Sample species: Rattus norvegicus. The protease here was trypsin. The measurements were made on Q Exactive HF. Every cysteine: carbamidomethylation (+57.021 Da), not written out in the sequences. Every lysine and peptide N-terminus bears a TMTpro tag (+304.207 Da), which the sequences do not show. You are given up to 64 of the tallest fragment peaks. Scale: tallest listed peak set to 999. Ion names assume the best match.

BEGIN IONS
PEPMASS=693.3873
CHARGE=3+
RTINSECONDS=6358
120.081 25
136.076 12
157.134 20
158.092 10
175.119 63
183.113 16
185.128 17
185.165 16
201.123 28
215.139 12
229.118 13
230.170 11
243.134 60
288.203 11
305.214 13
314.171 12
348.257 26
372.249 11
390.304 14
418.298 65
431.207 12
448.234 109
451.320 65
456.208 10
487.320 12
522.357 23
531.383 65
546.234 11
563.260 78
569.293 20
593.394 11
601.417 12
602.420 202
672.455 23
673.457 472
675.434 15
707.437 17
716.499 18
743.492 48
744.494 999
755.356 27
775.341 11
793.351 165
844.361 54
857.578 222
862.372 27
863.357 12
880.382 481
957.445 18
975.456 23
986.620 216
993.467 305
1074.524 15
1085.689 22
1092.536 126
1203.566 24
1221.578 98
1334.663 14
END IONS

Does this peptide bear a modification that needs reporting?
Nope.

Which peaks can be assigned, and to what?
175.119 y1 +R; 288.203 y2 +I; 448.234 y3 +C; 563.260 y4 +D; 793.351 y6 +TE; 880.382 y7 +S; 993.467 y8 +L; 1092.536 y9 +V; 1221.578 y10 +E; 1334.663 y11 +I; 418.298 b1 +I; 531.383 b2 +L; 602.420 b3 +A; 673.457 b4 +A; 744.494 b5 +A; 857.578 b6 +I; 986.620 b7 +E; 1085.689 b8 +V; 158.092 y1-NH3; 431.207 y3-NH3; 546.234 y4-NH3; 775.341 y6-H2O; 862.372 y7-H2O; 863.357 y7-NH3; 975.456 y8-H2O; 1074.524 y9-H2O; 1203.566 y10-H2O; 390.304 a1; 716.499 a5; 157.134 internal LA-CO; 183.113 internal LS-H2O; 185.128 internal LA; 201.123 internal LS; 215.139 internal IE-CO; 229.118 internal EV; 243.134 internal IE; 314.171 internal AIE; 305.214 intact tag

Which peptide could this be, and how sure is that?
ILAAAIEVLSTEDCIR, probability 99%